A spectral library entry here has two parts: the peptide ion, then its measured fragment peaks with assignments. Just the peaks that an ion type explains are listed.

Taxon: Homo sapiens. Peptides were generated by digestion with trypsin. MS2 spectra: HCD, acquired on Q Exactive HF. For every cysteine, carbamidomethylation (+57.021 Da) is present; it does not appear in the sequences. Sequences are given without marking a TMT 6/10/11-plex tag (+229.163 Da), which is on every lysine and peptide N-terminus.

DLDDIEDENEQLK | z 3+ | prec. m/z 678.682
215.139   3 [int(IE-CO)]
216.098   3 [int(EN-CO)]
217.082   5 [int(ED-CO)]
226.082   8 [int(EN-H2O)]
227.066   10 [int(ED-H2O)]
230.170   38 [cleaved tag]
243.134   3 [int(IE)]
244.093   6 [int(EN)]
245.077   11 [int(ED)]
345.196   14 [b1]
376.275   65 [y1]
430.286   3 [a2]
458.280   6 [b2]
489.359   33 [y2]
573.309   18 [b3]
600.391   9 [y3-NH3]
617.418   12 [y3]
670.324   2 [b4-H2O]
688.335   100 [b4]
728.448   2 [y4-H2O]
746.460   4 [y4]
773.423   4 [a5]
801.421   18 [b5]
843.474   2 [y5-NH3]
860.502   3 [y5]
902.466   4 [a6]
930.461   11 [b6]
1045.488   15 [b7]
Probability correct: 99%

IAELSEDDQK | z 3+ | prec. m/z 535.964
189.087   8 [int(SE-CO)]
199.071   7 [int(SE-H2O)]
203.066   3 [int(DD-CO)]
217.082   10 [int(SE)]
227.066   6 [int(ED-H2O)]
230.170   55 [cleaved tag]
231.061   3 [int(DD)]
244.157   5 [y2-NH3^2]
245.077   2 [int(ED)]
301.671   2 [y3-NH3^2]
314.098   2 [int(SED-H2O)]
315.259   13 [a1]
332.109   3 [int(SED)]
343.254   26 [b1]
359.249   2 [y1-NH3]
376.275   57 [y1]
386.297   3 [a2]
414.291   32 [b2]
486.324   3 [y2-H2O]
487.308   25 [y2-NH3]
504.334   23 [y2]
515.339   18 [a3]
543.334   100 [b3]
601.351   1 [y3-H2O]
602.334   2 [y3-NH3]
619.361   10 [y3]
628.423   8 [a4]
638.407   1 [b4-H2O]
656.418   24 [b4]
715.454   3 [a5]
716.379   2 [y4-H2O]
725.439   17 [b5-H2O]
734.388   10 [y4]
743.450   10 [b5]
845.420   3 [y5-H2O]
863.431   2 [y5]
872.492   1 [b6]
987.520   2 [b7]
Probability correct: 99%

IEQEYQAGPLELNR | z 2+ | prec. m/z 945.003
112.087   4 [imm R-NH3]
136.076   13 [imm Y]
158.092   4 [y1-NH3]
175.119   19 [y1]
230.170   100 [cleaved tag]
272.135   4 [y2-NH3]
315.259   19 [a1]
340.186   5 [int(PLE)]
343.254   12 [b1]
387.150   4 [int(EQE)]
397.209   4 [int(GPLE)]
402.246   5 [y3]
472.296   14 [b2]
572.361   8 [a3]
600.356   10 [b3]
701.404   7 [a4]
729.398   20 [b4]
798.446   8 [y7]
869.482   5 [y8]
892.462   9 [b5]
997.538   5 [y9]
1020.520   15 [b6]
1091.555   5 [b7]
1148.578   10 [b8]
1160.602   9 [y10]
1289.651   5 [y11]
1417.706   4 [y12]
1418.709   5 [y12 isotope]
1529.719   4 [y13-NH3]
1546.747   8 [y13]
Probability correct: 99%

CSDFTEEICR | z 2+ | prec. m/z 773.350
112.087   10 [imm R-NH3]
120.081   19 [imm F]
133.043   15 [imm C(cam)]
158.092   17 [y1-NH3]
175.119   54 [y1]
230.170   100 [cleaved tag]
318.123   32 [y2-NH3]
335.149   7 [y2]
360.140   9 [int(TEE)]
362.205   24 [a1]
390.200   18 [b1]
431.207   5 [y3-NH3]
448.233   28 [y3]
477.233   6 [b2]
577.277   20 [y4]
592.260   73 [b3]
706.320   5 [y5]
711.334   6 [a4]
739.327   30 [b4]
807.367   7 [y6]
822.367   11 [b5-H2O]
840.375   23 [b5]
941.425   9 [a6]
951.411   4 [b6-H2O]
954.434   49 [y7]
969.418   39 [b6]
1069.464   5 [y8]
1070.465   15 [a7]
1098.461   37 [b7]
1156.492   13 [y9]
Probability correct: 99%

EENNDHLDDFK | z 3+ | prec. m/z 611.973
110.072   100 [imm H]
120.081   4 [imm F]
223.155   3 [int(HL-CO)]
225.098   3 [int(DH-CO)]
230.170   36 [cleaved tag]
251.150   3 [int(HL)]
253.093   3 [int(DH)]
331.218   3 [a1]
359.212   8 [b1]
376.275   23 [y1]
460.260   3 [a2]
484.717   4 [b6^2]
488.255   9 [b2]
523.344   23 [y2]
574.303   2 [a3]
602.299   10 [b3]
638.372   8 [y3]
688.347   3 [a4]
716.341   8 [b4]
753.398   15 [y4]
814.341   4 [b5-NH3]
831.368   51 [b5]
866.482   8 [y5]
Probability correct: 99%